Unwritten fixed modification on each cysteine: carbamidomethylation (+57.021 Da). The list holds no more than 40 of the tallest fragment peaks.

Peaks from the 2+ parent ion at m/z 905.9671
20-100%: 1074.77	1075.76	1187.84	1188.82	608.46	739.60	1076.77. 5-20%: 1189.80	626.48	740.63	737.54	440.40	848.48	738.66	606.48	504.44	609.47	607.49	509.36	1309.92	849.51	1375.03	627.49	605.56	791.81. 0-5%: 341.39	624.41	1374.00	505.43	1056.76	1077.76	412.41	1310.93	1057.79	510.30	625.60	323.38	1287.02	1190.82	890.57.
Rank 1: AAHASADLPEASSKKAEK
ID confidence: probable, 90%
Next best: none in contention
Mods: none | Mass error: -1.3 ppm | Backbone bonds with an ion: 5 of 17 | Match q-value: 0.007 | From protein: Protein PRRC2B (PRRC2B, Q5JSZ5) | Protein's organism: Homo sapiens | Precursor neutral mass: 1809.920 Da
Labelled peaks: y10+ = 1074.77 | y10+ 13C = 1075.76 | y11+ = 1187.84 | y11+ 13C = 1188.82 | b8+ = 737.54 | y8+ = 848.48 | b7-H2O+ = 606.48 | b6+ = 509.36 | y8+ 13C = 849.51 | b7+ = 624.41 | y13+ = 1374.00 | y10-H2O+ = 1056.76 | b6+ 13C = 510.30 | a4+ = 323.38

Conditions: The sample was prepared from Homo sapiens. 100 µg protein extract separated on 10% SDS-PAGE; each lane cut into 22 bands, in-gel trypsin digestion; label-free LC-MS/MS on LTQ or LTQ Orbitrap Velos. Experimental condition: material: carotid atherosclerotic plaque tissue; clinical group: carotid atherosclerosis; method: SDS-PAGE in-gel tryptic digest, label-free LC-MS/MS; fraction: gel band 6. Proteins were digested with trypsin. The spectra were recorded with CID fragmentation. Low-resolution MS/MS; allow 0.5 m/z on fragment masses.